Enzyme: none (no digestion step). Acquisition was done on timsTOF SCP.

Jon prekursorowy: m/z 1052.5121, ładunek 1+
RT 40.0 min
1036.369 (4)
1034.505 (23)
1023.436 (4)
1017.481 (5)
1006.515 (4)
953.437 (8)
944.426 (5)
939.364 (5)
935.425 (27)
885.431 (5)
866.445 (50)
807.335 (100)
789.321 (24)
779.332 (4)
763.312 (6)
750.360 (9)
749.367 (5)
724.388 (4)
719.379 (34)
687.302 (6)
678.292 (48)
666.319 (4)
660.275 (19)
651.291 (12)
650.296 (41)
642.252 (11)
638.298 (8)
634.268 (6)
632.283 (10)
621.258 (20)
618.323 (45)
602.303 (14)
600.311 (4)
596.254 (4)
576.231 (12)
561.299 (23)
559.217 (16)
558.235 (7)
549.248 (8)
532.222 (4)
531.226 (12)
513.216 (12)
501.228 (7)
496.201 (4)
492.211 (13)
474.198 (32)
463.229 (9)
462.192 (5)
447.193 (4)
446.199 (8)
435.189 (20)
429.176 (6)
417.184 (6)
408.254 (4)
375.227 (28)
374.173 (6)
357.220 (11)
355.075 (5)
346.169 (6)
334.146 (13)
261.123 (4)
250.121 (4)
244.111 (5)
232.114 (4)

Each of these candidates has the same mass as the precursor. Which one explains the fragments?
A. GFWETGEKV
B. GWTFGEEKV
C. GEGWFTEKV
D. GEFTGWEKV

D: GEFTGWEKV. Counting the matched b and y ions gives 5 for A, 8 for B, 5 for C and 11 for D.

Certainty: secure, 99%
Interpreted peaks: [(244.111, "int GW"), (334.146, "b3"), (357.220, "y3-H2O"), (375.227, "y3"), (417.184, "b4-H2O"), (435.189, "b4"), (474.198, "b5-H2O"), (492.211, "b5"), (561.299, "y4"), (600.311, "y5-H2O"), (618.323, "y5"), (650.296, "a6"), (651.291, "a6 isotope"), (660.275, "b6-H2O"), (678.292, "b6"), (719.379, "y6"), (779.332, "a7"), (789.321, "b7-H2O"), (807.335, "b7"), (866.445, "y7"), (935.425, "b8"), (1034.505, "p-H2O")]